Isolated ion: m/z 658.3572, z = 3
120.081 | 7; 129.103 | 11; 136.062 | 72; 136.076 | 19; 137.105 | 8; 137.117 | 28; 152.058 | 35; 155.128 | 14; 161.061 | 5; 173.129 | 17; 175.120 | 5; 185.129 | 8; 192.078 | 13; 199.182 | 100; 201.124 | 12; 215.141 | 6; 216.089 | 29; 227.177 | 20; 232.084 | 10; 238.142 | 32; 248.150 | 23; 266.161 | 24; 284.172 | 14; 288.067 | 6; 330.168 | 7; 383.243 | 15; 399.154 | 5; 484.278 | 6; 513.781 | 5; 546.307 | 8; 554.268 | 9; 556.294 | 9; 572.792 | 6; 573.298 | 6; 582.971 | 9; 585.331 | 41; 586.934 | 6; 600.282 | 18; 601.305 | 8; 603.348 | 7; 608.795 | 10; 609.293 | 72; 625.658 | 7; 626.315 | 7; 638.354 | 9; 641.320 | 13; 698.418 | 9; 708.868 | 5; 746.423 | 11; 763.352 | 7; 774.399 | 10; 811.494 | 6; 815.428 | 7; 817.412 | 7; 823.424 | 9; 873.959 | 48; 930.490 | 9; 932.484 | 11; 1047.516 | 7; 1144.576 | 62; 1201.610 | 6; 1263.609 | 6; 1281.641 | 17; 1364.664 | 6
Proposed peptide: IITVEK(+8)HPDADSLYVEK(+8)
Chance of being right: 0.99
Modifications: a heavy SILAC label on K6 and a heavy SILAC label on K17 | Monoisotopic mass: 1972.0488 Da | Share of listed intensity explained: 49% | From protein: Tyrosine--tRNA ligase, cytoplasmic (YARS1, P54577)
Peak annotations:
imm Y: 136.076
y1-H2O: 137.117
y1: 155.128
int. TV-CO: 173.129
a2: 199.182
int. TV: 201.124
int. IT: 215.141
b2: 227.177
y2-H2O: 266.161
y2: 284.172
int. TVE: 330.168
y3: 383.243
int. PDAD: 399.154
y4: 546.307
y10 2+: 572.792
y10 2+ isotope: 573.298
y15 3+: 582.971
y11 2+: 641.320
y6: 746.423
b7-H2O: 811.494
y14 2+: 823.424
y15 2+: 873.959
y16 2+: 930.490
y8: 932.484
y9: 1047.516
y10: 1144.576
y11-H2O: 1263.609
y11: 1281.641

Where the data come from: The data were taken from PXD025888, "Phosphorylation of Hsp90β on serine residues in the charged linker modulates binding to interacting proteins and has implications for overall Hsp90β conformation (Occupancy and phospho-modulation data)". Origin (species): Homo sapiens. Instrument used: Orbitrap Fusion.